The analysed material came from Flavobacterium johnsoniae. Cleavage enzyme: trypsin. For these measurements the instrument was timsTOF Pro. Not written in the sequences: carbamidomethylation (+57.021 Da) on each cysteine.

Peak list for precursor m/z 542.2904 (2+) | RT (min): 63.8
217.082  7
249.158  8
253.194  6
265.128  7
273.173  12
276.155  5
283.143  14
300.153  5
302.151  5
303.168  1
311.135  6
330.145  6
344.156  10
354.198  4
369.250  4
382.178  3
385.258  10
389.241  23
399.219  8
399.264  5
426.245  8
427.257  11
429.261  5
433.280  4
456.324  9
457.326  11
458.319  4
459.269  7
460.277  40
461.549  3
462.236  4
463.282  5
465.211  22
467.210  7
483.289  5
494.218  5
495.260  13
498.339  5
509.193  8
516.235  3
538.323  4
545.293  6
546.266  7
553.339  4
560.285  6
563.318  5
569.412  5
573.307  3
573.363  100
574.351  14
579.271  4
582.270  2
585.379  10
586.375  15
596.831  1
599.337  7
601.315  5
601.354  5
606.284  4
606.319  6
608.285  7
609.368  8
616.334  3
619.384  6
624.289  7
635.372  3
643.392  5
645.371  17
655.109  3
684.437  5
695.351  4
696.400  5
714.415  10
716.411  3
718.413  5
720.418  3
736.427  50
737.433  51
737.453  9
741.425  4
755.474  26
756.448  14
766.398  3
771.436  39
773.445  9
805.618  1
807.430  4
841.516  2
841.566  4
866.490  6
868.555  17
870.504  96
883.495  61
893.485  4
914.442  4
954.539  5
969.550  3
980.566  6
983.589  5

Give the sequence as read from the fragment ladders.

With m/z 542.2904 and charge 2+, the precursor has a neutral mass of 1082.566 Da.

y series | from C-terminus | start H2O + H+ (19.018):
y2 276.155: +257.137 = a gap (could be E + K, or R + T, in either order)
y3 389.241: +113.086 = L/I
y4 460.277: +71.036 = A
y5 573.363: +113.086 = L/I
y6 736.427: +163.064 = Y
y7 883.495: +147.068 = F
y8 954.539: +71.044 = A
From the final y ion to the full peptide (MH+): 129.03 = E

These steps get as far as EAFYLAL{257.137}, leaving the gaps open. Each L may be isoleucine.

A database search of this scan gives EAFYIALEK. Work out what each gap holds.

257.137 = EK (calculated 257.138)
Peptide mass: 1082.565 Da (calculated).

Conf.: 99%
Matched peaks: y(2) = 276.155, y(3) = 389.241, y(4) = 460.277, y(5) = 573.363, y(6) = 736.427, y(7) = 883.495, y(8) = 954.539, b(6) = 695.351, y(6)-H2O = 718.413, b(3)-H2O = 330.145, internal-AFY = 382.178, internal-IALE = 427.257, internal-AFYI = 495.260